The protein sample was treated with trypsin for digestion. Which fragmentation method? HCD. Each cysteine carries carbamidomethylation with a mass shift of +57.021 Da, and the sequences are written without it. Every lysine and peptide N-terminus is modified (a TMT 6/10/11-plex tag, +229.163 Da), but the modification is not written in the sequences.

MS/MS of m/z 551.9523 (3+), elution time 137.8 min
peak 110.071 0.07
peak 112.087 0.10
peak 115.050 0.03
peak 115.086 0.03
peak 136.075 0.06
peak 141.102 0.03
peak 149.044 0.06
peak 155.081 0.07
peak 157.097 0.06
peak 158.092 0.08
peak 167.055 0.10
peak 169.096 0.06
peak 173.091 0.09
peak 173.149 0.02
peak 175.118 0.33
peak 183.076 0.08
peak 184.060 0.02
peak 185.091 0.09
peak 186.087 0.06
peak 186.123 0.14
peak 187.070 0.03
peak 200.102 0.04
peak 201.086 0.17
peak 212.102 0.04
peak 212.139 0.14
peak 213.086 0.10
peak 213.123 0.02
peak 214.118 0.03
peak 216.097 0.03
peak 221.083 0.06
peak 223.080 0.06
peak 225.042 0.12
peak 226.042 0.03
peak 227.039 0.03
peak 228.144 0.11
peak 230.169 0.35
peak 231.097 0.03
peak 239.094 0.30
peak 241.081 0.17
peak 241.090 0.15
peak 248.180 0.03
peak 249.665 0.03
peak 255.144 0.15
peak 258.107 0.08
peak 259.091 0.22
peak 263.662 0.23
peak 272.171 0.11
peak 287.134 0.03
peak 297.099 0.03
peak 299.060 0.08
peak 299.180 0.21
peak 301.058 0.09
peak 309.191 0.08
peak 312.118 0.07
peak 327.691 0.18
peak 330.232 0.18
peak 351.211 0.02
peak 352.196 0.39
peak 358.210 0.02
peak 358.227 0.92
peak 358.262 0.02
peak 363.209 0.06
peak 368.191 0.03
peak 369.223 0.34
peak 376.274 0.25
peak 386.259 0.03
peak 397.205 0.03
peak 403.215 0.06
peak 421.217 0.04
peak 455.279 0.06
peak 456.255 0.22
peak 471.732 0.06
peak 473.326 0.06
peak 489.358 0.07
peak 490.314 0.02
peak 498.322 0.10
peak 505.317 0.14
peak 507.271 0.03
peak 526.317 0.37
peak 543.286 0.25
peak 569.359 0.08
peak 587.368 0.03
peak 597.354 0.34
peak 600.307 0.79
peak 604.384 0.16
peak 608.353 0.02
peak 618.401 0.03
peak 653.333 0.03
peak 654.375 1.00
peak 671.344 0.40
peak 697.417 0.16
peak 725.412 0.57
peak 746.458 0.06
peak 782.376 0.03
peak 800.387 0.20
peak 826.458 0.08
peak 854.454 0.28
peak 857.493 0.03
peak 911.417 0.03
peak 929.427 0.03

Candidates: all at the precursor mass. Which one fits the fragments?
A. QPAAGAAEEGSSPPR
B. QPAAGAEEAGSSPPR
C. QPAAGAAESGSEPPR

Answer: B
The number of matched b and y ions is 13 for A, 16 for B and 10 for C.

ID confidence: 99%
Peak labels: 112.087: R-NH3 immonium | 141.102: PA-CO internal | 157.097: SP-CO internal | 158.092: y1-NH3+ | 169.096: PA internal | 173.091: AE-CO internal | 175.118: y1+ | 183.076: AE-H2O internal | 185.091: SP internal | 200.102: AAG internal | 201.086: AE internal | 216.097: AGS internal | 230.169: tag ion | 231.097: EE-CO internal | 241.081: EE-H2O internal | 255.144: y2-NH3+ | 258.107: GAE internal | 259.091: EE internal | 272.171: y2+ | 330.232: a1+ | 351.211: y3-H2O+ | 352.196: y3-NH3+ | 358.227: b1+ | 368.191: PAAGA internal | 369.223: y3+ | 455.279: b2+ | 456.255: y4+ | 498.322: a3+ | 526.317: b3+ | 543.286: y5+ | 569.359: a4+ | 597.354: b4+ | 600.307: y6+ | 653.333: y7-H2O+ | 654.375: b5+ | 671.344: y7+ | 697.417: a6+ | 725.412: b6+ | 782.376: y8-H2O+ | 800.387: y8+ | 826.458: a7+ | 854.454: b7+ | 911.417: y9-H2O+ | 929.427: y9+